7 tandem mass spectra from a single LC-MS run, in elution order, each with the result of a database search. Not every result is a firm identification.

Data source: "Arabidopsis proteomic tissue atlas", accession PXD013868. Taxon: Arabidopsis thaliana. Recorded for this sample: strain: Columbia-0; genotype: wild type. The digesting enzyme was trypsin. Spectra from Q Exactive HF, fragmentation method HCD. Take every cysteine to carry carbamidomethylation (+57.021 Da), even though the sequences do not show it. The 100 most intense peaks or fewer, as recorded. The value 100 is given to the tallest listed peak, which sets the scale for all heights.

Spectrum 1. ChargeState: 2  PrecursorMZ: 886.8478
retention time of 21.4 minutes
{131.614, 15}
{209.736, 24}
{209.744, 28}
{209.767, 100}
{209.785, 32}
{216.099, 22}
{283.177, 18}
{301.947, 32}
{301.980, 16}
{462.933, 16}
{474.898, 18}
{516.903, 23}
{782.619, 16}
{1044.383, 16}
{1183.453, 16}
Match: NTTASDM(+15.99)ESDESAENR - 60%; or something else - 40%
Peak annotations: 1183.45 = y10; 216.10 = b2

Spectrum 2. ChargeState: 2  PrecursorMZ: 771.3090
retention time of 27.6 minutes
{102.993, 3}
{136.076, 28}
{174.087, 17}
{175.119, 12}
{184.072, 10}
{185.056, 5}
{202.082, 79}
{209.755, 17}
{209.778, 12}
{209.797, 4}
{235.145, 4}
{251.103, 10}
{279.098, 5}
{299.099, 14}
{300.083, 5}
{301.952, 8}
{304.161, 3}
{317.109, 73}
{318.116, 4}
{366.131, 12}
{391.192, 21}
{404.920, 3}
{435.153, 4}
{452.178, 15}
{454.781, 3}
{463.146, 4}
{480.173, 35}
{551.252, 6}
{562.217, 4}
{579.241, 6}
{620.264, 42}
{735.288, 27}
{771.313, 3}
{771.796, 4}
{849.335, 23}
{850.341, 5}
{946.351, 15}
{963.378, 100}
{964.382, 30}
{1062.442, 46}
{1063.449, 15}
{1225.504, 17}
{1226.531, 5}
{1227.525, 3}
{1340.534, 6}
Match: NSDYVNNDGGDSER - 99%
PTMs: none; Precursor mass error: +0.5 ppm
Peak annotations: 175.12 = y1; 304.16 = y2; 391.19 = y3; 620.26 = y6; 735.29 = y7; 849.34 = y8; 963.38 = y9; 1062.44 = y10; 1225.50 = y11; 1340.53 = y12; 202.08 = b2; 317.11 = b3; 480.17 = b4; 579.24 = b5; 946.35 = y9-NH3; 184.07 = b2-H2O; 185.06 = b2-NH3; 299.10 = b3-H2O; 300.08 = b3-NH3; 463.15 = b4-NH3; 562.22 = b5-NH3; 174.09 = a2; 452.18 = a4; 771.31 = parent(2+); 251.10 = int DY-CO; 279.10 = int DY; 366.13 = int SDY; 136.08 = Imm-Y; 850.34 = y8+i; 964.38 = y9+i; 1063.45 = y10+i

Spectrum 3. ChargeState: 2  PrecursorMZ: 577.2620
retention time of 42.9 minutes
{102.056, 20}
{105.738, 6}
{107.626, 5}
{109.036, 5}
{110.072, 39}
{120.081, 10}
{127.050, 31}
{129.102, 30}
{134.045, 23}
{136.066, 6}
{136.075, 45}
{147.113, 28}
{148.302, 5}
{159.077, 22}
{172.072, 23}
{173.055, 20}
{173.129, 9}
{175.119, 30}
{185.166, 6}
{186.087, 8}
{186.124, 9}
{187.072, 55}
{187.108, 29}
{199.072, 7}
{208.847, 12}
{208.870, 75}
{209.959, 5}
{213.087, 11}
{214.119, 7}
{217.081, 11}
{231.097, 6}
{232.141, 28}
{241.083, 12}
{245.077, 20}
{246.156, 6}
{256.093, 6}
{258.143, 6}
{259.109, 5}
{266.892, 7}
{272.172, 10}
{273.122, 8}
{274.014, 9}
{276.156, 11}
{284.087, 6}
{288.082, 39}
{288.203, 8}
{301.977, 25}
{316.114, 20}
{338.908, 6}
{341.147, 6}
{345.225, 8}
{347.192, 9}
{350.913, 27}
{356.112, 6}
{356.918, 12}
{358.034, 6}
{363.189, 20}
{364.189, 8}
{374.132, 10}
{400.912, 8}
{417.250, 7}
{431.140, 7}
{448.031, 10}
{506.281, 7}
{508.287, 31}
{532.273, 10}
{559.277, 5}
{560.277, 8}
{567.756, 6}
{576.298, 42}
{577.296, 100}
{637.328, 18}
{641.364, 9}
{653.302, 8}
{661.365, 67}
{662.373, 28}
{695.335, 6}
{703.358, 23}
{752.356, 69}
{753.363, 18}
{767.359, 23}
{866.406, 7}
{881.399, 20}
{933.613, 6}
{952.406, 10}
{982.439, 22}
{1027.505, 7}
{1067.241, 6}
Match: GNTEDEYLGR - 99%
PTMs: none; Precursor mass error: +4.1 ppm
Peak annotations: 175.12 = y1; 232.14 = y2; 345.23 = y3; 508.29 = y4; 637.33 = y5; 752.36 = y6; 881.40 = y7; 982.44 = y8; 172.07 = b2; 273.12 = b3; 256.09 = b3-NH3; 102.06 = Imm-E; 136.08 = Imm-Y; 753.36 = y6+i

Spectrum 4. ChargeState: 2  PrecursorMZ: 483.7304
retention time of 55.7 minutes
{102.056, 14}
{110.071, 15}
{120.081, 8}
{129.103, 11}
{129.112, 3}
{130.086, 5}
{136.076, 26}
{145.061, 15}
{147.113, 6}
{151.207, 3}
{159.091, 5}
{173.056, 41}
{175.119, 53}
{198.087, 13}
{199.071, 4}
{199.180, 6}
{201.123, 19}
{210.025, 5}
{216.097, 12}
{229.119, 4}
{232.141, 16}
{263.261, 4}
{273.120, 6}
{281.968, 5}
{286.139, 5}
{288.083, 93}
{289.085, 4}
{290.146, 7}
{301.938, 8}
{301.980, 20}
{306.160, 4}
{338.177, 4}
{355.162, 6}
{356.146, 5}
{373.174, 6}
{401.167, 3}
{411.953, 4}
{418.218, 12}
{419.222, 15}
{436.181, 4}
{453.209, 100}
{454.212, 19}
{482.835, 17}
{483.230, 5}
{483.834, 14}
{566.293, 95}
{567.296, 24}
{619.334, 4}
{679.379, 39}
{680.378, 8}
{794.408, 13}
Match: DGDLLYDR - 99%
PTMs: none; Precursor mass error: +0.8 ppm
Peak annotations: 175.12 = y1; 290.15 = y2; 453.21 = y3; 566.29 = y4; 679.38 = y5; 794.41 = y6; 173.06 = b2; 288.08 = b3; 401.17 = b4; 273.12 = y2-NH3; 436.18 = y3-NH3; 145.06 = a2; 373.17 = a4; 201.12 = int DL-CO; 229.12 = int DL; 286.14 = int GDL; 129.11 = Imm-R; 136.08 = Imm-Y; 289.09 = b3+i; 454.21 = y3+i; 567.30 = y4+i; 680.38 = y5+i

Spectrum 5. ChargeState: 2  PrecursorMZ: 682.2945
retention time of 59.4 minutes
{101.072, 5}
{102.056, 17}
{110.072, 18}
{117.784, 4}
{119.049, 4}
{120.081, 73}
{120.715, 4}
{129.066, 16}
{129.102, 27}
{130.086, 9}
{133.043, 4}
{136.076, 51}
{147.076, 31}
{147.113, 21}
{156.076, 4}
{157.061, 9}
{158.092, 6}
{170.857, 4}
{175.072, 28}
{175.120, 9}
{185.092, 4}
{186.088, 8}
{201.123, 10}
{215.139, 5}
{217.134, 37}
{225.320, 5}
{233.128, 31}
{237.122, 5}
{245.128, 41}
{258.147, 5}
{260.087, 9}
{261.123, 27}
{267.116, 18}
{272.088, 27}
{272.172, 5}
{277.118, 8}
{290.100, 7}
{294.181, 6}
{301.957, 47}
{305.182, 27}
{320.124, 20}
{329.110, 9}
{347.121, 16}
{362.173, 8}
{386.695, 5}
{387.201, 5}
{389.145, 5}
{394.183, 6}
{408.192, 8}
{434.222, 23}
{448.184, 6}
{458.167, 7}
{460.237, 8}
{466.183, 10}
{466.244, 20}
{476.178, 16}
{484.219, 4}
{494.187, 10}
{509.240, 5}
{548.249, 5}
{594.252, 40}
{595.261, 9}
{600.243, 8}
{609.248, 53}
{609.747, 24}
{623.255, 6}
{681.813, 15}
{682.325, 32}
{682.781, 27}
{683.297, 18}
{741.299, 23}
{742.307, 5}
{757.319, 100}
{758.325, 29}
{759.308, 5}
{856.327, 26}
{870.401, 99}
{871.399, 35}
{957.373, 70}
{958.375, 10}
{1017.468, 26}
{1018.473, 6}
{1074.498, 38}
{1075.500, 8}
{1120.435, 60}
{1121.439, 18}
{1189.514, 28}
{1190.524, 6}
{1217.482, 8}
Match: SSDGFLYCEGTK - 99%
PTMs: only the fixed ones; Precursor mass error: -1.3 ppm
Peak annotations: 147.11 = y1; 305.18 = y3; 434.22 = y4; 594.25 = y5; 757.32 = y6; 870.40 = y7; 1017.47 = y8; 509.24 = y8(2+); 1074.50 = y9; 1189.51 = y10; 175.07 = b2; 290.10 = b3; 347.12 = b4; 494.19 = b5; 1217.48 = b11; 129.10 = y1-H2O; 130.09 = y1-NH3; 157.06 = b2-H2O; 272.09 = b3-H2O; 329.11 = b4-H2O; 476.18 = b5-H2O; 147.08 = a2; 260.09 = int SDG; 320.12 = int DGF; 102.06 = Imm-E; 120.08 = Imm-F; 133.04 = Imm-C(cam); 136.08 = Imm-Y; 595.26 = y5+i; 758.33 = y6+i; 871.40 = y7+i; 1018.47 = y8+i; 1075.50 = y9+i; 1190.52 = y10+i
Probably mixed in: FPYTDCDAYGR, charge 2, m/z 682.78; its peaks: 175.12 = y1; 245.13 = b2; 408.19 = b3; 466.24 = y4; 741.30 = y6; 856.33 = y7; 957.37 = y8; 1120.44 = y9

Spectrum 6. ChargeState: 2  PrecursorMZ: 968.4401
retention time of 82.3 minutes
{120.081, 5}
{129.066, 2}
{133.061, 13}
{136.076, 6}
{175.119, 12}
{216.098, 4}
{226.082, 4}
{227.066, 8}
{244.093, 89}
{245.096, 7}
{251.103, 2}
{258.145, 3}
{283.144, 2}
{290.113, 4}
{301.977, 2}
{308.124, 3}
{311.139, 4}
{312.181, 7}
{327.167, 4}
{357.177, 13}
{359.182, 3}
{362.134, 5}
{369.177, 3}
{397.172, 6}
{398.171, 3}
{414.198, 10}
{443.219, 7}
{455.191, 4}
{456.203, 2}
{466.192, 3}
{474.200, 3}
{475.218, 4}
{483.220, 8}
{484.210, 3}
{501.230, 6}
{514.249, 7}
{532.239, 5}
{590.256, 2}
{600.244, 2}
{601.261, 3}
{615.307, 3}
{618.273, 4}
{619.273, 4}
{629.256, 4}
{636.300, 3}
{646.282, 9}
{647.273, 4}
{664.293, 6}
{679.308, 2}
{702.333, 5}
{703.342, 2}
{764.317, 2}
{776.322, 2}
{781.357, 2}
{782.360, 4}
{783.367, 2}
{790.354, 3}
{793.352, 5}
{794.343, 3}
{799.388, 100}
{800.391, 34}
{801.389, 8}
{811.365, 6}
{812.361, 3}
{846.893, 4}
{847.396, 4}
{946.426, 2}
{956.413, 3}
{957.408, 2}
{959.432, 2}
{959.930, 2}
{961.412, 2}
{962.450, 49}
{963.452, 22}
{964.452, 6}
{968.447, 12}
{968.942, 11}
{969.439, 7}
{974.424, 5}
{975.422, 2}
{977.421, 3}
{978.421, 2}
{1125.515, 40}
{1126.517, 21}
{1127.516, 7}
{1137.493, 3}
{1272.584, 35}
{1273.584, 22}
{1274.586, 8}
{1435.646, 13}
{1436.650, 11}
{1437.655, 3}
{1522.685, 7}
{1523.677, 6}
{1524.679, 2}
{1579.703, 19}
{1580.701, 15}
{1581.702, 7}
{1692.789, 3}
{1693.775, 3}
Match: DQIGSYFYYPSTAMHR - 98%
PTMs: none; Precursor mass error: +1.8 ppm; Protein match: L-ascorbate oxidase pectinesterase-like protein pollen-specific protein-like (SKS11, Q9LJF2); Position in protein: 119-134
Peak annotations: 175.12 = y1; 312.18 = y2; 443.22 = y3; 615.31 = y5; 702.33 = y6; 799.39 = y7; 962.45 = y8; 1125.52 = y9; 1272.58 = y10; 1435.65 = y11; 1522.69 = y12; 1579.70 = y13; 790.35 = y13(2+); 1692.79 = y14; 846.89 = y14(2+); 244.09 = b2; 357.18 = b3; 414.20 = b4; 501.23 = b5; 664.29 = b6; 811.37 = b7; 974.42 = b8; 1137.49 = b9; 782.36 = y7-NH3; 781.36 = y13-H2O(2+); 226.08 = b2-H2O; 227.07 = b2-NH3; 397.17 = b4-NH3; 483.22 = b5-H2O; 646.28 = b6-H2O; 647.27 = b6-NH3; 793.35 = b7-H2O; 794.34 = b7-NH3; 956.41 = b8-H2O; 216.10 = a2; 636.30 = a6; 783.37 = a7; 946.43 = a8; 959.43 = parent-H2O(2+); 251.10 = int SY; 258.15 = int IGS; 283.14 = int YF-CO; 290.11 = int GSY-H2O; 308.12 = int GSY; 311.14 = int YF; 398.17 = int SYF; 455.19 = int GSYF; 474.20 = int YFY; 120.08 = Imm-F; 136.08 = Imm-Y; 245.10 = b2+i; 703.34 = y6+i; 800.39 = y7+i; 801.39 = y7+2i; 812.36 = b7+i; 847.40 = y14(2+)+i; 957.41 = b8-H2O+i; 959.93 = parent-H2O(2+)+i; 963.45 = y8+i; 964.45 = y8+2i; 975.42 = b8+i; 1126.52 = y9+i; 1127.52 = y9+2i; 1273.58 = y10+i; 1274.59 = y10+2i; 1436.65 = y11+i; 1437.66 = y11+2i; 1523.68 = y12+i; 1524.68 = y12+2i; 1580.70 = y13+i; 1581.70 = y13+2i

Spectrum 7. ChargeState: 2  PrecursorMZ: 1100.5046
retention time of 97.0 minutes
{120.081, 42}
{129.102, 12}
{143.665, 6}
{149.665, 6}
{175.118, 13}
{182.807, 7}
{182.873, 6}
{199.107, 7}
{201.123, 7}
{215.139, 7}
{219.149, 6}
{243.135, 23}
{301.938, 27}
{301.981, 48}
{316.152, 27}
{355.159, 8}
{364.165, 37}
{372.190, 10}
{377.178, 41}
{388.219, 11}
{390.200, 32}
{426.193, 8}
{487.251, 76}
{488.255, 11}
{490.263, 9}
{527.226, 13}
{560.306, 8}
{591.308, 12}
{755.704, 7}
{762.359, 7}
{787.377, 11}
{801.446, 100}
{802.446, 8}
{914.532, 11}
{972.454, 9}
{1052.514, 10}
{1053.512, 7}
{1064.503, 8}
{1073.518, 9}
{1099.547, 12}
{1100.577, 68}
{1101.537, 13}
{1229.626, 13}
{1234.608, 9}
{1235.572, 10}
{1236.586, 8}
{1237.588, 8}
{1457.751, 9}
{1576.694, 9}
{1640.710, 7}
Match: ELFVAAEGM(+15.99)YTGQFLYCGK - 90%
PTMs: oxidation on M9; Precursor mass error: -3.2 ppm
Peak annotations: 364.17 = y3; 527.23 = y4; 787.38 = y6; 972.45 = y8; 1073.52 = y9; 1640.71 = y14; 243.14 = b2; 390.20 = b3; 560.31 = b5; 129.10 = y1-H2O; 372.19 = b3-H2O; 215.14 = a2; 120.08 = Imm-F